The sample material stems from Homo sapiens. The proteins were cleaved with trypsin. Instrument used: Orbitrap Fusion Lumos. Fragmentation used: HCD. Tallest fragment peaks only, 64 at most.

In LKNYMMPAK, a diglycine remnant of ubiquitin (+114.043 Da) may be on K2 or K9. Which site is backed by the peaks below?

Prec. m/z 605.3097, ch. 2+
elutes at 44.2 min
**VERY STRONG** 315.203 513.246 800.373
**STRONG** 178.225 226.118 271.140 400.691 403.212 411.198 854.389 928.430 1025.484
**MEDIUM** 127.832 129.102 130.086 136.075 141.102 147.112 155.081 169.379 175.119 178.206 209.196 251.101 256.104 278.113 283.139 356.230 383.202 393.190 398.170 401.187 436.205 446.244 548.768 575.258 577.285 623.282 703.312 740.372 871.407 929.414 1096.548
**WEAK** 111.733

y1 at 147.112, y3 at 315.203 and y4 at 446.244 can be explained by K2 but not by K9. The site turns out to be K2: LK[GG]NYMMPAK.

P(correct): 0.99
Interpreted peaks: 315.203 -> y3; 854.389 -> y7; 129.102 -> y1-H2O; 147.112 -> y1; 446.244 -> y4; 577.285 -> y5; 548.768 -> y8²⁺; 356.230 -> b2; 130.086 -> y1-NH3; 136.075 -> imm(Y)
Likely interfering peptide: GGAPGAPQGDPMR (2+, m/z 605.79): 175.119 -> y1; 283.139 -> b4; 403.212 -> y3; 411.198 -> b6; 575.258 -> y5; 800.373 -> y7; 871.407 -> y8; 928.430 -> y9; 1025.484 -> y10